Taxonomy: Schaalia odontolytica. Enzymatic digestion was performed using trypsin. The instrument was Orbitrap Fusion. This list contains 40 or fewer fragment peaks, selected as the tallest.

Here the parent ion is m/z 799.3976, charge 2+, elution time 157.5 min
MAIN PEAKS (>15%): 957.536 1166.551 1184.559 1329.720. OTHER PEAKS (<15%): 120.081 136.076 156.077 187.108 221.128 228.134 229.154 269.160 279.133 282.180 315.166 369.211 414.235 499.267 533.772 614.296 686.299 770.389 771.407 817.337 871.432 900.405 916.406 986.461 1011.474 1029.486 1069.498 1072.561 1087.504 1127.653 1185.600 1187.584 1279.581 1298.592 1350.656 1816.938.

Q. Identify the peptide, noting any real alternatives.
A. VSLNPTDTGVDMVIH, near certain, 99%

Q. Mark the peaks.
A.
y1 156.077
y2 269.160
y4 499.267
y5 614.296
y7 770.389
y8 871.432
y9 986.461
y10 1087.504
y11 1184.559
y12 1298.592
b2 187.108
b4 414.235
y10-H2O 1069.498
y11-H2O 1166.551
b3-H2O 282.180
int. LN 228.134
int. SLN 315.166

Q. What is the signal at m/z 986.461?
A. m/z: 986.461 | Ion: y9 | Description: the last 9 residues (DTGVDMVIH), charge 1+

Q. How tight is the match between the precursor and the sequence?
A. The computed m/z is 799.3982; the error is therefore -0.7 ppm.

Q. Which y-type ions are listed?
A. y1, y2, y4, y5, y7, y8, y9, y10, y11 and y12.

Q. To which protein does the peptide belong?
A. ACP S-malonyltransferase (APY09_06880, A0A0V8RSX2), residues 931 to 945 (shared; other genes: 3).